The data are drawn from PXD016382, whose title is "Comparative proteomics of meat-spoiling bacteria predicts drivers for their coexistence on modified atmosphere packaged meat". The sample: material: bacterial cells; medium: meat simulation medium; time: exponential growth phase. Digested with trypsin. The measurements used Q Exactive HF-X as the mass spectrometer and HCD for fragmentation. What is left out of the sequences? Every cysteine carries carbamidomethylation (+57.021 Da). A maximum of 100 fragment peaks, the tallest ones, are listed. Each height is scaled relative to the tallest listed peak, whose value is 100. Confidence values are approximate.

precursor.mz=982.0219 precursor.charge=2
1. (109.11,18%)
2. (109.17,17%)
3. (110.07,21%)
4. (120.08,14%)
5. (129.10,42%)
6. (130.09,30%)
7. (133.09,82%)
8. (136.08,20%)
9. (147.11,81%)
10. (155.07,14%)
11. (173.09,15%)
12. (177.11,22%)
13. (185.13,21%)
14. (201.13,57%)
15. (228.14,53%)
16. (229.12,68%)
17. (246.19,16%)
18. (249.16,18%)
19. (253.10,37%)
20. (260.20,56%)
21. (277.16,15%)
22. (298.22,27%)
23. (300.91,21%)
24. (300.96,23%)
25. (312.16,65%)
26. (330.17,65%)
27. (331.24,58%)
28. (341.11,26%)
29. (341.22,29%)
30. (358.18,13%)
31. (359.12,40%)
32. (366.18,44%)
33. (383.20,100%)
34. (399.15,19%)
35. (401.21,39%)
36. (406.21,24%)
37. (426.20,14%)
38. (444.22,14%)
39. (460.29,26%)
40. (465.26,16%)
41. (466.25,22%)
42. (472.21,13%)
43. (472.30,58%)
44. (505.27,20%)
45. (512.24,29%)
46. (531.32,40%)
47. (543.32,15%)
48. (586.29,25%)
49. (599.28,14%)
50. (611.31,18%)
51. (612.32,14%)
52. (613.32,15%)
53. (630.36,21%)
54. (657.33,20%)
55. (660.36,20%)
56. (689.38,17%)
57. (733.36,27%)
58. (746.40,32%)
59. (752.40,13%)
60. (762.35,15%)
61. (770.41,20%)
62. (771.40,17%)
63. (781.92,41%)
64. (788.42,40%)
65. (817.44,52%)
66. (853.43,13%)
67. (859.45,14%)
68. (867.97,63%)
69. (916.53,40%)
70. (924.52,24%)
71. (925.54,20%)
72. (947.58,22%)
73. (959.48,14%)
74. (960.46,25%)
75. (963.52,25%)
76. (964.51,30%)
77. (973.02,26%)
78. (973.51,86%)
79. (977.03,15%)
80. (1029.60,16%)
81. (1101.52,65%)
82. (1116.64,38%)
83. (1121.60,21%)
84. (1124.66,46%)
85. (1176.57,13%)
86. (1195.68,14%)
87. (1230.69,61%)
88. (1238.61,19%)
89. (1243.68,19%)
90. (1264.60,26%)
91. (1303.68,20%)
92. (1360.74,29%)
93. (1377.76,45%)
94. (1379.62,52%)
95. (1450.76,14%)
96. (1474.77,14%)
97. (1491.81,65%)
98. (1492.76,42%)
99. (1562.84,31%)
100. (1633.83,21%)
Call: DLTAANFNSLKQEAEALK (confidence 99%)
PTMs: none | Molecular formula: C85H139N23O30 | Error: +11.9 ppm | Cleavages seen: 16 of 17 | From protein: Lipoprotein (CKN69_07230, A0A7Z8CYJ7) | Residues: 167-184 | Organism: Carnobacterium divergens | Order not shown by the fragments: S9-L10
Peak labels:
b4-H2O 383.20
parent-NH3^2 973.51
y1 147.11
b2 229.12
b3 330.17
b3-H2O 312.16
y13 1491.81
y16^2 867.97
y11 1230.69
y3 331.24
a2 201.13
y2 260.20
y15^2 817.44
y12 1377.76
y1-H2O 129.10
y14^2 781.92
y5 531.32
y8 916.53
y7 788.42
b4 401.21
y10 1116.64
y13^2 746.40
y14 1562.84
y1-NH3 130.09
y12-NH3 1360.74
b7 733.36
parent-H2O^2 973.02
y4 460.29
b6 586.29
y17^2 924.52
AL internal 185.13
b12 1303.68
y6 660.36
y7-H2O 770.41
y12^2 689.38
y7-NH3 771.40
TA internal 173.09
y16-NH3^2 859.45
y13-NH3 1474.77
immonium F 120.08
TAAN internal 358.18